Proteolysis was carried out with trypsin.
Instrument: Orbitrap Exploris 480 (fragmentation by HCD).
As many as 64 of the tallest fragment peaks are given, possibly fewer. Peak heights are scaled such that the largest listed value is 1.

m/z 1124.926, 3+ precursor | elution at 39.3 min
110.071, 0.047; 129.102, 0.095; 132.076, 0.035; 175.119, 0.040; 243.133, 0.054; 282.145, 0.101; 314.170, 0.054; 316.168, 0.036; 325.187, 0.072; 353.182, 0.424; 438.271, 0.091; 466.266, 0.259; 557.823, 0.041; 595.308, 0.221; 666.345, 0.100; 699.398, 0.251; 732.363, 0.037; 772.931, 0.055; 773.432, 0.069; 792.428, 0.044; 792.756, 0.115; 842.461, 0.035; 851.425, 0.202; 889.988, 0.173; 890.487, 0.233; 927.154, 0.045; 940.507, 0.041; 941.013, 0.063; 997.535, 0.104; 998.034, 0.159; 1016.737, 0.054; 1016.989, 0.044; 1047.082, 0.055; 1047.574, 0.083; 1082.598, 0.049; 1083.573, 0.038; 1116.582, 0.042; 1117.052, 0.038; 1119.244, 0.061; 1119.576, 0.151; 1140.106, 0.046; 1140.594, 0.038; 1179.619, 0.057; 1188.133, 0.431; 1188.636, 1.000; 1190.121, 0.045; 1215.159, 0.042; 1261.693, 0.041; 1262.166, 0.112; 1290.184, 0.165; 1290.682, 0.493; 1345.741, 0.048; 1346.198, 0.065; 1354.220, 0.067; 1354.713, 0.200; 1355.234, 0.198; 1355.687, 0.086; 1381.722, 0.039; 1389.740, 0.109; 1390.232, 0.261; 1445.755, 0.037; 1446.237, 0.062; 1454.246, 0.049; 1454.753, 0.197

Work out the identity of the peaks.
175.119 y1 +R, 732.363 y7, 557.823 y10^2 +ILR, 699.398 y13^2 +PSV, 772.931 y14^2 +F, 889.988 y16^2 +PH, 940.507 y17^2 +T, 997.535 y18^2 +N, 1188.133 y22^2, 1290.184 y24^2 +GF, 1454.246 y27^2 +EAQ, 282.145 b3 +(pyro)-QGI, 353.182 b4 +A, 466.266 b5 +L, 595.308 b6 +E, 666.345 b7 +A, 851.425 b9 +QG, 1179.619 y22-NH3^2, 325.187 a4, 438.271 a5, 1119.244 parent-NH3^3, 243.133 int. LE, 314.170 int. ALE, 110.071 imm. H, 773.432 y14^2 iso1, 890.487 y16^2 iso1, 941.013 y17^2 iso1, 998.034 y18^2 iso1, 1119.576 parent-NH3^3 iso1, 1188.636 y22^2 iso1, 1290.682 y24^2 iso1

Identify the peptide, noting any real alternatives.
(pyro)-QGIALEAQGFPNAVNTPHFPSVILRPGQSSTR
Match confidence: very high, 99%
Next best: none close

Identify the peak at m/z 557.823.
m/z: 557.823 | Ion: y10^2 | Description: the last 10 residues (ILRPGQSSTR), charge 2+

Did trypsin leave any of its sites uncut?
There are none.

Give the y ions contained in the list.
y1, y7, y10, y13, y14, y16, y17, y18, y22, y24 and y27.